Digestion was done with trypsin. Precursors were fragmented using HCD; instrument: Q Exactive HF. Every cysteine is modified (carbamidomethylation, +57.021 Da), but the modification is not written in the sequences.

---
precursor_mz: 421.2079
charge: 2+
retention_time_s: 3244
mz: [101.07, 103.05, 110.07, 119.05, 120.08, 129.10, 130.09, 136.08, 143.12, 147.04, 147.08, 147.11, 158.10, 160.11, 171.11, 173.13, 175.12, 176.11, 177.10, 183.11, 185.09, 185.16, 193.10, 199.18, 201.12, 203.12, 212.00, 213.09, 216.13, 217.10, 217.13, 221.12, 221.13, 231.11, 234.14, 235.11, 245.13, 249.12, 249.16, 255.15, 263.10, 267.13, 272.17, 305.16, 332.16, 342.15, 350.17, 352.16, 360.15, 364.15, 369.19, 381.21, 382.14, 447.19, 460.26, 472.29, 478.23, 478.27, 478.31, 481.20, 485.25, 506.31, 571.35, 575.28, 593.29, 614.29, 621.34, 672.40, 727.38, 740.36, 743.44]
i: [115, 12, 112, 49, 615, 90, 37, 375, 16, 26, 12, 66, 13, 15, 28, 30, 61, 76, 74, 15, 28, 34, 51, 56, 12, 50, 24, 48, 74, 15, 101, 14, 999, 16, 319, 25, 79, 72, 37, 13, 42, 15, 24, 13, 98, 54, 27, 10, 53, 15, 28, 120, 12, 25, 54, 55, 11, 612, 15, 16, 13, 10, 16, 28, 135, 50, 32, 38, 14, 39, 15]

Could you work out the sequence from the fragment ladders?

The neutral mass is 840.401 Da for the 2+ precursor at m/z 421.2079.

y ions: C-terminus first, starting mass water plus a proton (19.018):
y1 147.11: +128.09 = K
y2 234.14: +87.03 = S
y3 381.21: +147.07 = F
y4 478.27: +97.06 = P
y5 593.29: +115.02 = D
y6 740.36: +147.07 = F
Step from the final y ion to the whole peptide (MH+): 101.05 = T

b ladder as read from the N-terminus, with a proton (1.007) as the base:
b2 249.12: +248.11 = a gap that fits F + T (order open)
b3 364.15: +115.03 = D

It matches TFDPFSK, which is 840.402 Da by calculation.

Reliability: almost certain, 99%
Peak assignments: a2 (221.13), imm(F) (120.08), y4 (478.27), y2 (234.14), y5 (593.29), y3 (381.21), PF-CO internal (217.13), PFS internal (332.16), y1-H2O (129.10), PF internal (245.13), y2-H2O (216.13), b2 (249.12), y1 (147.11), y4-H2O (460.26), FDP internal (360.15), DP internal (213.09), FD internal (263.10), y6 (740.36), y1-NH3 (130.09), y5-H2O (575.28), DP-CO internal (185.09), DPFS internal (447.19), FS internal (235.11), b2-H2O (231.11), FS-H2O internal (217.10), b3 (364.15)